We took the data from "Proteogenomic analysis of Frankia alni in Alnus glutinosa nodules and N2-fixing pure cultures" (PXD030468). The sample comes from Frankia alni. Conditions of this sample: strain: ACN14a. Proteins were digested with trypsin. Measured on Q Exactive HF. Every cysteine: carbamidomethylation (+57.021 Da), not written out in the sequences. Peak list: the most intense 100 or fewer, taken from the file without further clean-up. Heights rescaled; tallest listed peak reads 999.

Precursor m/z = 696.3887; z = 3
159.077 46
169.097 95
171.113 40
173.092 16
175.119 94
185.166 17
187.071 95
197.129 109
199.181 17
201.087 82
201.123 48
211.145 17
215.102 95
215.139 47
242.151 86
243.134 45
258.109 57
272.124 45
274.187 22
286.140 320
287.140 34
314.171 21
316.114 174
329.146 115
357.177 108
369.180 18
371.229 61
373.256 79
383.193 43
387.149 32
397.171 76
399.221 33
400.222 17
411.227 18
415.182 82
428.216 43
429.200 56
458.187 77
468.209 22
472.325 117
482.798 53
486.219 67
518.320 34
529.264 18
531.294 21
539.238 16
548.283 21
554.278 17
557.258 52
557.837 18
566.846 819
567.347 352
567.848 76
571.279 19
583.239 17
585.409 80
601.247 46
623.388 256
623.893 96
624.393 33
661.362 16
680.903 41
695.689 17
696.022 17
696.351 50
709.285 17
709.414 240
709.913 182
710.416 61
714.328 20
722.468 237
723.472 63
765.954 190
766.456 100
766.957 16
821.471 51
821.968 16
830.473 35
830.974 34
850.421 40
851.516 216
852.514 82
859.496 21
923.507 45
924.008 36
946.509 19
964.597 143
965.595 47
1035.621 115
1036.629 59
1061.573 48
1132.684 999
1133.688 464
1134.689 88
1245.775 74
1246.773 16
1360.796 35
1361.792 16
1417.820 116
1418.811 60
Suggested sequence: AAVDAELGDLPALEHIVVVR
Assignment confidence: 0.99
Modified residues: none
Formula: C93H155N25O29
Precursor error: +1.0 ppm
Matched intensity: 87%
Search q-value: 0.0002
Protein match: Acetate--CoA ligase (acs, Q0RDF8)
Protein's organism: Frankia alni
Observed mass: 2086.144 Da
Stretches of unproven order: A1-V3
Assigned peaks:
m/z 1132.684: y10
m/z 566.846: y10++
m/z 1133.688: y10 isotope
m/z 567.347: y10++ isotope
m/z 286.140: int(AVD)
m/z 623.388: y11++
m/z 709.414: y13++
m/z 722.468: y6
m/z 851.516: y7
m/z 765.954: y14++
m/z 709.913: y13++ isotope
m/z 316.114: int(DAE)
m/z 964.597: y8
m/z 472.325: y4
m/z 1417.820: y13
m/z 1035.621: y9
m/z 357.177: b4
m/z 766.456: y14++ isotope
m/z 623.893: y11++ isotope
m/z 169.097: int(PA)
m/z 187.071: int(DA)
m/z 215.102: int(VD)
m/z 175.119: y1
m/z 1134.689: y10 2nd isotope
m/z 242.151: b3
m/z 415.182: int(VDAE)
m/z 201.087: int(AE)
m/z 852.514: y7 isotope
m/z 585.409: y5
m/z 373.256: y3
m/z 567.848: y10++ 2nd isotope
m/z 1245.775: y11
m/z 723.472: y6 isotope
m/z 710.416: y13++ 2nd isotope
m/z 1418.811: y13 isotope
m/z 1036.629: y9 isotope
m/z 429.200: int(DAEL)
m/z 482.798: y8++
m/z 557.258: b6
m/z 821.471: y15-H2O++
m/z 215.139: int(EL-CO)
m/z 965.595: y8 isotope
m/z 159.077: int(DA-CO)
m/z 243.134: int(EL)
m/z 923.507: y17++
m/z 383.193: int(GDLP)
m/z 428.216: b5
m/z 680.903: y12++
m/z 171.113: int(AV)
m/z 924.008: y17++ isotope
m/z 1360.796: y12
m/z 830.473: y15++
m/z 830.974: y15++ isotope
m/z 287.140: int(AVD) isotope
m/z 518.320: y9++
m/z 624.393: y11++ 2nd isotope
m/z 274.187: y2
m/z 548.283: int(PALEH)
m/z 314.171: int(AEL)
m/z 529.264: a6
m/z 557.837: y10-H2O++
m/z 411.227: int(PALE)
m/z 211.145: int(LP)
m/z 400.222: a5
m/z 173.092: int(AE-CO)
m/z 821.968: y15-H2O++ isotope
m/z 1246.773: y11 isotope
m/z 1361.792: y12 isotope
m/z 766.957: y14++ 2nd isotope